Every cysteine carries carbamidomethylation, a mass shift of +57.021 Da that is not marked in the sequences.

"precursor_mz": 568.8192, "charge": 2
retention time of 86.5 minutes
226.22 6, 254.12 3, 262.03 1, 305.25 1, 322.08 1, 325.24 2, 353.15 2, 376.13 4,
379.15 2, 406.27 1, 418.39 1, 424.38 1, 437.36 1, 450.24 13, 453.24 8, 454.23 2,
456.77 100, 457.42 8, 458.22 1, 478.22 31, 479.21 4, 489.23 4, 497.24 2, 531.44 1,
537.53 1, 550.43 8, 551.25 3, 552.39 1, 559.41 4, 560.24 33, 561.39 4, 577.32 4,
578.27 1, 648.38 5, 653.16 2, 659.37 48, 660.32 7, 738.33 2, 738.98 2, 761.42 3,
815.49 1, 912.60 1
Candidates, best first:
- (-17.03)-QLPGVVALNDK (secure)
Molecular formula: C51H85N13O16; Monoisotopic mass: 1135.6237 Da; Precursor mass error: +0.1 ppm; Explained intensity: 80%; Bond coverage: 6 of 10; Precursor neutral mass: 1135.624 Da; Order not fixed by the main ion series: Q1-L2, P3-G4, N9-K11
Labelled peaks:
376.13	y3
379.15	b4
450.24	a5
456.77	y9^2+
478.22	b5
479.21	b5 13C
489.23	y4
559.41	b6-H2O
560.24	y5
561.39	y5 13C
577.32	b6
578.27	b6 13C
648.38	b7
659.37	y6
660.32	y6 13C
761.42	b8

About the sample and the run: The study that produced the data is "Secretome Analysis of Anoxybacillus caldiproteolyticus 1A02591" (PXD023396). The biological material was derived from Thermaerobacillus caldiproteolyticus. Experimental condition: strain: 1A02591; material: culture supernatant (secretome); medium: casein medium (0.3% casein, 0.2% yeast extract, artificial seawater, pH 7.5); time: 12 h growth at 55°C; extract: TCA/acetone precipitated proteins, trypsin digest; genome: JAEILW000000000. Proteins were digested with trypsin. Tandem mass spectra were obtained on LTQ Orbitrap Elite by means of CID fragmentation. Fragments were measured at unit resolution, so match them within 0.5 m/z.